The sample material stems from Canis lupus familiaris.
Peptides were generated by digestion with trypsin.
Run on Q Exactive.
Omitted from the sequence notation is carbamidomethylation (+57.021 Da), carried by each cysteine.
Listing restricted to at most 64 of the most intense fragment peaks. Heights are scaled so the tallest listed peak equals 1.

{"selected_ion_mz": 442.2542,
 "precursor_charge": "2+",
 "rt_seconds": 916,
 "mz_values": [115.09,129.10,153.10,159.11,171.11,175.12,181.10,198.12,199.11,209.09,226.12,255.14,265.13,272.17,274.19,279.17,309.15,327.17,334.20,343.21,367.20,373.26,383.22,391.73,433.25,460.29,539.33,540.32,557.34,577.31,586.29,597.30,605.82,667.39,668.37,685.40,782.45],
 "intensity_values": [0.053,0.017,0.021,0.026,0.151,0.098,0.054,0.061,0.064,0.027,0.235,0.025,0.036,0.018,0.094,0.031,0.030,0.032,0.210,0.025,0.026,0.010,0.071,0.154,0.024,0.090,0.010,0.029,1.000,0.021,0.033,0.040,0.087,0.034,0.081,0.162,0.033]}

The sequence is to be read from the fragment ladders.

In neutral form, the 2+ precursor at m/z 442.2542 has a mass of 882.494 Da.

Reading the y ions from the C-terminus, with water plus a proton (19.018) as the start:
y1 175.12: +156.10 = R
y2 274.19: +99.07 = V
y3 373.26: +99.07 = V
y4 460.29: +87.03 = S
y5 557.34: +97.05 = P
y6 685.40: +128.06 = Q
y7 782.45: +97.05 = P
MH+ exceeds the last y ion by 101.05, corresponding to T

b series, N-terminal residue first, counted from a proton (1.007):
b2 199.11: +198.10 = possibly P + T (order not shown)
b3 327.17: +128.06 = Q

The sequence assigned to this spectrum is TPQPSVVR, and its computed mass is 882.492 Da.

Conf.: confident, 99%
Ions assigned: a2 at 171.11, y1 at 175.12, b2-H2O at 181.10, int. PQ-CO at 198.12, b2 at 199.11, int. PQ at 226.12, y2 at 274.19, y5++ at 279.17, b3-H2O at 309.15, b3 at 327.17, y6-H2O++ at 334.20, y3 at 373.26, y7-NH3++ at 383.22, y7++ at 391.73, precursor-H2O++ at 433.25, y4 at 460.29, y5-H2O at 539.33, y5-NH3 at 540.32, y5 at 557.34, y6-H2O at 667.39, y6-NH3 at 668.37, y6 at 685.40, y7 at 782.45